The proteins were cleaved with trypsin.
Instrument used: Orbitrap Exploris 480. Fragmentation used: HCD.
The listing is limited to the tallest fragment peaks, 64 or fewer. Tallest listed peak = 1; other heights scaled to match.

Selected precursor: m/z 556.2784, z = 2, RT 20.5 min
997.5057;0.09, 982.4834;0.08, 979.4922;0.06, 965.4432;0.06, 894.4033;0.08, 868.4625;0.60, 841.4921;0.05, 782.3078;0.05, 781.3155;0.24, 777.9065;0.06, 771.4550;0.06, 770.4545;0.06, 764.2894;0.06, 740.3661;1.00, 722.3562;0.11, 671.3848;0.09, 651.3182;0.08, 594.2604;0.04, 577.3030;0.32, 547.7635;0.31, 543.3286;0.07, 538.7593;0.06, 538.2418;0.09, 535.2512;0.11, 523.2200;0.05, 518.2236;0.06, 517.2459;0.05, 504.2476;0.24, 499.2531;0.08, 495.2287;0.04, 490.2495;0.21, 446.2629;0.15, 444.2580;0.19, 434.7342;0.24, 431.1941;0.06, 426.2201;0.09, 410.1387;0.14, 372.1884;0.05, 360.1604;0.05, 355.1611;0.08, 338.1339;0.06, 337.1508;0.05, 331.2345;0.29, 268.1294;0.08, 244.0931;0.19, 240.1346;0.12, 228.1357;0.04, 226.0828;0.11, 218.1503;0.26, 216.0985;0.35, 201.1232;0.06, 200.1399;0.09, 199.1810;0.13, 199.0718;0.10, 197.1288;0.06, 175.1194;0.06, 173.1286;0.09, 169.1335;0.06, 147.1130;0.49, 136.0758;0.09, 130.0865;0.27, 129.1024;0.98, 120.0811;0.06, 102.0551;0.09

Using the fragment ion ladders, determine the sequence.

The precursor is at m/z 556.2784, its charge is 2+, and its neutral mass is 1110.542 Da.

Start at 19.018 (water plus a proton) and follow the y series from the C-terminus:
y1 147.1130: +128.0952 = K
y2 218.1503: +71.0373 = A
y3 331.2345: +113.0842 = L/I
y4 446.2629: +115.0284 = D
y5 577.3030: +131.0401 = M
y6 740.3661: +163.0631 = Y
y7 868.4625: +128.0964 = K
y8 997.5057: +129.0432 = E
From the last y ion to the whole peptide (MH+): 114.04 = N

From the N-terminus, the b series, with one proton (1.007) as its origin:
b2 244.0931: +243.0858 = a gap consistent with D + Q, or E + N, or G + W
b3 372.1884: +128.0953 = K
b4 535.2512: +163.0628 = Y
b6 781.3155: +246.0643 = a gap consistent with D + M
b7 894.4033: +113.0878 = L/I
b8 965.4432: +71.0399 = A
Last b ion to MH+ minus water: 128.10 = K

The matched sequence, NEKYMDLAK, has a theoretical mass of 1110.538 Da. The ladders do not distinguish L from I.

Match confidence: confident
Peak annotations: {"y(6)": 740.3661, "y(1)-H2O": 129.1024, "y(7)": 868.4625, "y(1)": 147.1130, "a(2)": 216.0985, "y(5)": 577.3030, "precursor-NH3²⁺": 547.7635, "y(3)": 331.2345, "y(1)-NH3": 130.0865, "y(2)": 218.1503, "y(7)²⁺": 434.7342, "b(6)": 781.3155, "y(8)-H2O²⁺": 490.2495, "b(2)": 244.0931, "y(4)": 446.2629, "int. YMD": 410.1387, "y(6)-H2O": 722.3562, "b(2)-H2O": 226.0828, "b(4)": 535.2512, "y(7)-NH3²⁺": 426.2201, "immonium E": 102.0551, "y(8)": 997.5057, "immonium Y": 136.0758, "y(2)-H2O": 200.1399, "b(7)": 894.4033, "b(3)-NH3": 355.1611, "y(8)²⁺": 499.2531, "b(4)²⁺": 268.1294, "b(8)": 965.4432, "b(4)-NH3": 518.2236, "int. MDLA": 431.1941, "b(6)-NH3": 764.2894, "y(8)-H2O": 979.4922, "y(2)-NH3": 201.1232, "int. YMDL": 523.2200, "int. MDL": 360.1604, "b(4)-H2O": 517.2459, "b(3)": 372.1884}